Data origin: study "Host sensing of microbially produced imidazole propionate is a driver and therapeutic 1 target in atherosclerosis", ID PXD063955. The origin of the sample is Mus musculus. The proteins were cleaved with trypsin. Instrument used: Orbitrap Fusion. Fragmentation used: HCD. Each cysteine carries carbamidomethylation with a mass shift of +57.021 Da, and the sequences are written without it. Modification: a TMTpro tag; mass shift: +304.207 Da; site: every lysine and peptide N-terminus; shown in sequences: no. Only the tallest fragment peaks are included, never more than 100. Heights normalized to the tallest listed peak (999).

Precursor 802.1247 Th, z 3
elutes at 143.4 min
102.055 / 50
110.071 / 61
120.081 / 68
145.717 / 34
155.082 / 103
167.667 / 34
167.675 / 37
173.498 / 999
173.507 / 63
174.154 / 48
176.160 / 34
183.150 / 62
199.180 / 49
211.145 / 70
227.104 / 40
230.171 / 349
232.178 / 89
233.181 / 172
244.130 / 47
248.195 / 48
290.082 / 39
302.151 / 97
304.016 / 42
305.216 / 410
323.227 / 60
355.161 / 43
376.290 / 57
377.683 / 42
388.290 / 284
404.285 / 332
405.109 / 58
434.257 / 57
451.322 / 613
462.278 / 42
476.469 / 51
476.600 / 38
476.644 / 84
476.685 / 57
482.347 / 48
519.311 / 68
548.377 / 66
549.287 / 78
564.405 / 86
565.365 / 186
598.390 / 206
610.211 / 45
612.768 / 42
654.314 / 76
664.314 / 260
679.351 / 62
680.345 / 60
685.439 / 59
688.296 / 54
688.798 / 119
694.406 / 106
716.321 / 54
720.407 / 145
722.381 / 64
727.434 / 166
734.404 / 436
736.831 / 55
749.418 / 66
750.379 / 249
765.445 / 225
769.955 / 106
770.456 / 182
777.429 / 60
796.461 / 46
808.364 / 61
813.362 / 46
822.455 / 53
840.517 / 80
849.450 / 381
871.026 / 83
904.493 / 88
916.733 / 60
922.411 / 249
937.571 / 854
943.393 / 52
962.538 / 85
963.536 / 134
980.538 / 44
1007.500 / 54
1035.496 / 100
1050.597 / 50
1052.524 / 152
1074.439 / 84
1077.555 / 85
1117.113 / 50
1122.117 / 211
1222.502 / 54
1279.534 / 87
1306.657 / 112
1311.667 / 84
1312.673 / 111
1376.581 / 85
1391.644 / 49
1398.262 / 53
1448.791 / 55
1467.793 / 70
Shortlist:
  EDDSGNLKPLEFK [high, 99%]
Modifications: only the fixed ones; Elemental formula: C89[13C]21H177N19[15N]6O33; Monoisotopic mass: 2403.3467 Da; Precursor error: +2.3 ppm; Backbone bonds with an ion: 11 of 12; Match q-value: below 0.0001; From protein: CD2-associated protein (Cd2ap, Q9JLQ0)
Assigned peaks: 102.06 -> immonium E; 120.08 -> immonium F; 305.22 -> tag ion; 434.26 -> b1; 451.32 -> y1; 549.29 -> b2; 598.39 -> y2; 664.31 -> b3; 685.44 -> y6++; 727.43 -> y3; 734.40 -> b8++; 808.36 -> b5; 840.52 -> y4; 871.03 -> y10++; 922.41 -> b6; 937.57 -> y5; 1007.50 -> a7; 1035.50 -> b7; 1467.79 -> b8